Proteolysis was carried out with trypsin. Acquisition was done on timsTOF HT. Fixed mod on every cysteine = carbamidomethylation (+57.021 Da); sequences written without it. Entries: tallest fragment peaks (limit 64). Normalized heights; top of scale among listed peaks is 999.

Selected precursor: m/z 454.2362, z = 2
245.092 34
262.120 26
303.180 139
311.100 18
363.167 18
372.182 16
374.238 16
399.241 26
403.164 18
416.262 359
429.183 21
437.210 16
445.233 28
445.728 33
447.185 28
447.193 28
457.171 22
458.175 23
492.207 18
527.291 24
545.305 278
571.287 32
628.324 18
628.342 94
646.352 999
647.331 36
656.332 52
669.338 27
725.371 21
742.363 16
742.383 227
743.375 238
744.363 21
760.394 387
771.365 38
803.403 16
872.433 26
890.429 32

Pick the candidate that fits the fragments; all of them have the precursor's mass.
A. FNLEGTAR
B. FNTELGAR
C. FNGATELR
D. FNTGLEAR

(B)

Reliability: very high
Interpreted peaks: 303.180 y3 | 416.262 y4 | 545.305 y5 | 646.352 y6 | 760.394 y7 | 262.120 b2 | 363.167 b3 | 492.207 b4 | 527.291 y5-H2O | 628.342 y6-H2O | 742.383 y7-H2O | 743.375 y7-NH3 | 245.092 b2-NH3 | 445.233 parent-H2O^2